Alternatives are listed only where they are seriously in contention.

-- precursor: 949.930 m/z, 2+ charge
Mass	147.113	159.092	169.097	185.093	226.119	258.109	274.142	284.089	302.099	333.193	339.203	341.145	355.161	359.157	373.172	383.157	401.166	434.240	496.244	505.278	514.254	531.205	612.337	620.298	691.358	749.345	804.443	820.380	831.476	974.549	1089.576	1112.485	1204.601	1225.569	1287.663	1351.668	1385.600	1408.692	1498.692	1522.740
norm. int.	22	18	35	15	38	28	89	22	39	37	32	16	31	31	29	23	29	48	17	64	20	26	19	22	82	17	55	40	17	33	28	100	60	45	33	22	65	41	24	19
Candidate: EGDVLC(cam)IYEAEMQWR, probability 0.99
Monoisotopic mass: 1897.8339 Da; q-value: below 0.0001; Organism: Mus musculus; Measured neutral mass: 1897.845 Da; Residues whose order the peaks leave open: E1-D3, Y8-E9, M12-R15
Fragment matches:
| m/z | ion |
|---|---|
| 620.30 | y4 |
| 749.35 | y5 |
| 820.38 | y6 |
| 1112.49 | y8 |
| 1225.57 | y9 |
| 1385.60 | y10 |
| 1498.69 | y11 |
| 302.10 | b3 |
| 401.17 | b4 |
| 514.25 | b5 |
| 284.09 | b3-H2O |
| 383.16 | b4-H2O |
| 496.24 | b5-H2O |
| 373.17 | a4 |
| 159.09 | imm W |

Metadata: Derived from Mus musculus. Recorded for this sample: genotype: wild type; health: healthy. Enzyme: trypsin. MS2 spectra: HCD, acquired on Q Exactive HF-X.